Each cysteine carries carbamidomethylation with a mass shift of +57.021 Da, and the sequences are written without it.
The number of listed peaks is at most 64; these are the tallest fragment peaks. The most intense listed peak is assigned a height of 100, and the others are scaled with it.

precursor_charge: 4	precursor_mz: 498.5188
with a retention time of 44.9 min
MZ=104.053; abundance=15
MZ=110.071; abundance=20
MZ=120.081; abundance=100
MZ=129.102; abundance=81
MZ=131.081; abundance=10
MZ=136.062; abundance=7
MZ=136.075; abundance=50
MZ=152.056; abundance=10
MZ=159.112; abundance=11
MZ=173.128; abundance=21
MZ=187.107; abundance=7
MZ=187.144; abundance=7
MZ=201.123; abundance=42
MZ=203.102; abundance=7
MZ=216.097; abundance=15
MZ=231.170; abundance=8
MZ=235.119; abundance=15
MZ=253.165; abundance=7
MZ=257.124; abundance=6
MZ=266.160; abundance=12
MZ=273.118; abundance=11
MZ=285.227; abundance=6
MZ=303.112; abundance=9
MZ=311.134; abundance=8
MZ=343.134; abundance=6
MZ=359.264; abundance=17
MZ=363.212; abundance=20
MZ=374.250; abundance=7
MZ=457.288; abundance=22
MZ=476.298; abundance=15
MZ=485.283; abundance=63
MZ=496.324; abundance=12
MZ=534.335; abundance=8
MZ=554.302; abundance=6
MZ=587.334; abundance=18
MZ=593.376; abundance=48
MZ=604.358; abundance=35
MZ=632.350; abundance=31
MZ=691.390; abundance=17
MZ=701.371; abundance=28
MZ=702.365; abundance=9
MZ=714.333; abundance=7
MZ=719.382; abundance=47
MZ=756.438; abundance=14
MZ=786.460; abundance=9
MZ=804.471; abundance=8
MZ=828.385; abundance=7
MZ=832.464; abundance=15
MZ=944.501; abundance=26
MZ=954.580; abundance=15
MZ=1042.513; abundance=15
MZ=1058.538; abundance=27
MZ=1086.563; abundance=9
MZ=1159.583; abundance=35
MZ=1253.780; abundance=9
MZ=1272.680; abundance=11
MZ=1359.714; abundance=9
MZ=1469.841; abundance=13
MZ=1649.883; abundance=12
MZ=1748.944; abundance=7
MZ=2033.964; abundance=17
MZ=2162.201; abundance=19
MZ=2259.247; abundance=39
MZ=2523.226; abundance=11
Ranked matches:
  LRSQFSLTNGMYPHKLV (prob. 0.99)
Monoisotopic mass: 1990.0459 Da; Matched intensity: 68%; Bonds covered: 11 of 16; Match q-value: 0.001; Protein's organism: Mus musculus; Measured neutral mass: 1990.046 Da; Order not fixed by the main ion series: L1-Q4, G10-M11, L16-V17
Labelled peaks:
MZ=104.053; abundance=15; id=immonium M
MZ=110.071; abundance=20; id=immonium H
MZ=120.081; abundance=100; id=immonium F
MZ=129.102; abundance=81; id=?
MZ=131.081; abundance=10; id=?
MZ=136.062; abundance=7; id=?
MZ=136.075; abundance=50; id=immonium Y
MZ=152.056; abundance=10; id=?
MZ=159.112; abundance=11; id=?
MZ=173.128; abundance=21; id=int(SL-CO)
MZ=187.107; abundance=7; id=?
MZ=187.144; abundance=7; id=?
MZ=201.123; abundance=42; id=int(SL)
MZ=203.102; abundance=7; id=?
MZ=216.097; abundance=15; id=int(SQ)
MZ=231.170; abundance=8; id=y(2)
MZ=235.119; abundance=15; id=int(PH)
MZ=253.165; abundance=7; id=b(2)-NH3
MZ=257.124; abundance=6; id=?
MZ=266.160; abundance=12; id=int(HK)
MZ=273.118; abundance=11; id=int(TNG)
MZ=285.227; abundance=6; id=?
MZ=303.112; abundance=9; id=int(NGM)
MZ=311.134; abundance=8; id=?
MZ=343.134; abundance=6; id=?
MZ=359.264; abundance=17; id=y(3)
MZ=363.212; abundance=20; id=int(PHK)
MZ=374.250; abundance=7; id=?
MZ=457.288; abundance=22; id=a(4)
MZ=476.298; abundance=15; id=int(PHKL)
MZ=485.283; abundance=63; id=b(4)
MZ=496.324; abundance=12; id=y(4)
MZ=534.335; abundance=8; id=?
MZ=554.302; abundance=6; id=?
MZ=587.334; abundance=18; id=?
MZ=593.376; abundance=48; id=y(5)
MZ=604.358; abundance=35; id=a(5)
MZ=632.350; abundance=31; id=b(5)
MZ=691.390; abundance=17; id=a(6)
MZ=701.371; abundance=28; id=b(6)-H2O
MZ=702.365; abundance=9; id=?
MZ=714.333; abundance=7; id=?
MZ=719.382; abundance=47; id=b(6)
MZ=756.438; abundance=14; id=y(6)
MZ=786.460; abundance=9; id=?
MZ=804.471; abundance=8; id=a(7)
MZ=828.385; abundance=7; id=?
MZ=832.464; abundance=15; id=b(7)
MZ=944.501; abundance=26; id=y(8)
MZ=954.580; abundance=15; id=?
MZ=1042.513; abundance=15; id=?
MZ=1058.538; abundance=27; id=y(9)
MZ=1086.563; abundance=9; id=b(10)-H2O
MZ=1159.583; abundance=35; id=y(10)
MZ=1253.780; abundance=9; id=?
MZ=1272.680; abundance=11; id=y(11)
MZ=1359.714; abundance=9; id=y(12)
MZ=1469.841; abundance=13; id=?
MZ=1649.883; abundance=12; id=?
MZ=1748.944; abundance=7; id=?
MZ=2033.964; abundance=17; id=?
MZ=2162.201; abundance=19; id=?
MZ=2259.247; abundance=39; id=?
MZ=2523.226; abundance=11; id=?

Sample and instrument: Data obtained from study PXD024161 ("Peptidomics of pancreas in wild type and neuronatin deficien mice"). The sample analysed here came from Mus musculus. The sample: material: pancreas; extract: peptides, guanidine HCl extraction and solid phase extraction, reduced and alkylated. Peptides analyzed as is, no protease digest. The instrument was Q Exactive.